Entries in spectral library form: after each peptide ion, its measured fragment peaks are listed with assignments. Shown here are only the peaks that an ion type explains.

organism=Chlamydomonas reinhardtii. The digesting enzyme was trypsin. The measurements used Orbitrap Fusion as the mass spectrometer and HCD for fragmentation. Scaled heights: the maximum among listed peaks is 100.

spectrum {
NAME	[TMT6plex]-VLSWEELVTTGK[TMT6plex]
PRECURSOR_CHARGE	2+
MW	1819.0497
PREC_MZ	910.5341
|| Ion m/z || Abund || Annotation ||
|| 230.170 || 100 || whole tag ||
|| 301.242 || 29 || a1 ||
|| 329.239 || 57 || b1 ||
|| 376.280 || 40 || y1 ||
|| 433.297 || 48 || y2 ||
|| 442.325 || 49 || b2 ||
|| 529.356 || 26 || b3 ||
|| 534.342 || 21 || y3 ||
|| 635.399 || 51 || y4 ||
|| 715.440 || 17 || b4 ||
|| 734.465 || 46 || y5 ||
|| 844.477 || 38 || b5 ||
|| 847.547 || 25 || y6 ||
|| 901.520 || 22 || precursor-H2O++ ||
|| 973.529 || 34 || b6 ||
|| 976.589 || 34 || y7 ||
|| 1086.613 || 58 || b7 ||
|| 1105.642 || 28 || y8 ||
|| 1185.675 || 37 || b8 ||
|| 1291.704 || 24 || y9 ||
|| 1378.737 || 40 || y10 ||
|| 1491.844 || 32 || y11 ||
}
ID confidence: 0.99

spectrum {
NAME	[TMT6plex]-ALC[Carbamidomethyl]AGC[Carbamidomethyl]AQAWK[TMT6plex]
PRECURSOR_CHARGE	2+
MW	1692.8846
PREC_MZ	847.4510
|| Ion m/z || Abund || Annotation ||
|| 159.092 || 7 || imm(W) ||
|| 230.171 || 100 || whole tag ||
|| 273.213 || 27 || a1 ||
|| 301.208 || 76 || b1 ||
|| 376.276 || 82 || y1 ||
|| 386.297 || 16 || a2 ||
|| 414.292 || 53 || b2 ||
|| 546.328 || 18 || a3 ||
|| 562.357 || 67 || y2 ||
|| 574.324 || 56 || b3 ||
|| 617.365 || 13 || a4 ||
|| 633.394 || 54 || y3 ||
|| 645.361 || 34 || b4 ||
|| 702.383 || 22 || b5 ||
|| 743.447 || 4 || y4-H2O ||
|| 744.431 || 8 || y4-NH3 ||
|| 761.453 || 29 || y4 ||
|| 832.492 || 28 || y5 ||
|| 834.416 || 17 || a6 ||
|| 838.448 || 13 || precursor-H2O++ ||
|| 838.943 || 32 || precursor-NH3++ ||
|| 862.413 || 32 || b6 ||
|| 905.460 || 7 || a7 ||
|| 933.451 || 27 || b7 ||
|| 992.522 || 15 || y6 ||
|| 1033.514 || 11 || a8 ||
|| 1049.544 || 41 || y7 ||
|| 1061.510 || 51 || b8 ||
|| 1104.558 || 4 || a9 ||
|| 1120.581 || 31 || y8 ||
|| 1132.547 || 48 || b9 ||
|| 1280.613 || 32 || y9 ||
|| 1290.634 || 7 || a10 ||
|| 1318.627 || 12 || b10 ||
|| 1393.695 || 12 || y10 ||
}
ID confidence: 0.99